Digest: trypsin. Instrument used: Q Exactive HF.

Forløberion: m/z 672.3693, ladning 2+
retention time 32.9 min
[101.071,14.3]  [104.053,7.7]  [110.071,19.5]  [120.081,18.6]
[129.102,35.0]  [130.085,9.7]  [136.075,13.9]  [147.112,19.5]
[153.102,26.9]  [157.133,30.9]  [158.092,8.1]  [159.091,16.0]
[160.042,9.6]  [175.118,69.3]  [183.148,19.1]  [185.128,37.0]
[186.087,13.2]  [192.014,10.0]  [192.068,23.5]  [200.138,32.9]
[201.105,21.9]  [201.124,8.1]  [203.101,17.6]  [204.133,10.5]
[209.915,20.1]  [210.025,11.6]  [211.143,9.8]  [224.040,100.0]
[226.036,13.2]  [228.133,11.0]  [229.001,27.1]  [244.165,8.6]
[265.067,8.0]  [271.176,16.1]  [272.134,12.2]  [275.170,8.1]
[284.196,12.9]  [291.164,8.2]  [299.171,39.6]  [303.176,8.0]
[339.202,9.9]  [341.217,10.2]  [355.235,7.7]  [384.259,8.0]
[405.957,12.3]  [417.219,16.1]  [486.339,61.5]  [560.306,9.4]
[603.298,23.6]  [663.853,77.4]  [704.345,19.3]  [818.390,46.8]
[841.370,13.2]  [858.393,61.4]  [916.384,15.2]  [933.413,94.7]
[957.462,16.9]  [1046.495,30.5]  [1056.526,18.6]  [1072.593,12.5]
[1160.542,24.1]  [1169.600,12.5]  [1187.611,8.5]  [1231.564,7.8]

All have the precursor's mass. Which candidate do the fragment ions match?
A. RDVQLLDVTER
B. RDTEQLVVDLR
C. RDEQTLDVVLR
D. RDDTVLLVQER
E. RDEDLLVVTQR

(C)
Matched b and y fragment ions: 5 for A, 6 for B, 9 for C, 5 for D and 6 for E.

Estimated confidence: 0.99
Fragment assignments:
m/z 101.07: imm Q
m/z 158.09: y1-NH3
m/z 175.12: y1
m/z 271.18: y2-NH3
m/z 272.13: b2
m/z 486.34: y4
m/z 663.85: parent-NH3(2+)
m/z 841.37: b7-NH3
m/z 858.39: b7
m/z 957.46: b8
m/z 1056.53: b9
m/z 1072.59: y9
m/z 1169.60: b10
m/z 1187.61: y10
Probably co-isolated: LANIDNTWNQR (2+, m/z 672.84): b2 185.13, b3 299.17, y2 303.18, y3 417.22, y4 603.30, y5 704.35, y6 818.39, y7 933.41, y8 1046.50, y9 1160.54